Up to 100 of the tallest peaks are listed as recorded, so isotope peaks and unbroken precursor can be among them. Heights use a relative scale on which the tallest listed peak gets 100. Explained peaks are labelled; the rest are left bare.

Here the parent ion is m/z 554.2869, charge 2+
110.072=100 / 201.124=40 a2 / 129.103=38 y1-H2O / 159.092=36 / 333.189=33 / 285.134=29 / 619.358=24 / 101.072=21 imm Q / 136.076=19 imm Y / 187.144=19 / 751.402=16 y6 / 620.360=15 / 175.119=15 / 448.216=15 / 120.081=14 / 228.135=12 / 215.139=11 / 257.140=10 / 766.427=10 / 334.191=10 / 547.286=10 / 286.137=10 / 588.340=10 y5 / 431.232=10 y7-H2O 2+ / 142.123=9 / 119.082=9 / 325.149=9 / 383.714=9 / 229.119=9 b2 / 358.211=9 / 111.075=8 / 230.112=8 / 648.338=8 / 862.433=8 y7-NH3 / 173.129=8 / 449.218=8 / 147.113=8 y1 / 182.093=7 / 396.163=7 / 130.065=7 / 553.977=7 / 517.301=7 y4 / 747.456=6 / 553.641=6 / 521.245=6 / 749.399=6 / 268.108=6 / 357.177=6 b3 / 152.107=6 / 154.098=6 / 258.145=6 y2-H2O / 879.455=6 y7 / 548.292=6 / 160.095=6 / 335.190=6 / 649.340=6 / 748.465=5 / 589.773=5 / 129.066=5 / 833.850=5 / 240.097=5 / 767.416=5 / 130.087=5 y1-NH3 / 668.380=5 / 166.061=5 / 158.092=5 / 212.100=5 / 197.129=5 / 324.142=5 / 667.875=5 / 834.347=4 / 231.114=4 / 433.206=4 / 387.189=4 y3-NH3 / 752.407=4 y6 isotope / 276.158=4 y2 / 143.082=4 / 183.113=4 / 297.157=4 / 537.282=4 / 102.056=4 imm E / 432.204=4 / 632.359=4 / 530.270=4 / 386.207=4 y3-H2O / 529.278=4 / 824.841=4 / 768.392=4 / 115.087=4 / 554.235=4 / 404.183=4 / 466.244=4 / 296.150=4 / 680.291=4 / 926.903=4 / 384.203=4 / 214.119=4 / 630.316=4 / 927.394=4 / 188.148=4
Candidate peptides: {"DLQYALQEK": "secure"}
Mods: none
Calculated mass: 1106.5608 Da
Matched intensity: 24%
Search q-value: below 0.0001
From protein: Isoform Beta of cGMP-dependent protein kinase 1 (Prkg1, P0C605-2)
Location: 6-14
Order taken from the database: D1-L2, L6-Q7

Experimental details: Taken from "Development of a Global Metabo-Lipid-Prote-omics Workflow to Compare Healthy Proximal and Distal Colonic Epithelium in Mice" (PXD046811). Organism: Mus musculus. Recorded for this sample: genotype: wild type; health: healthy. Proteins were subjected to digestion with trypsin. Tandem mass spectra were obtained on Q Exactive HF-X by means of HCD fragmentation.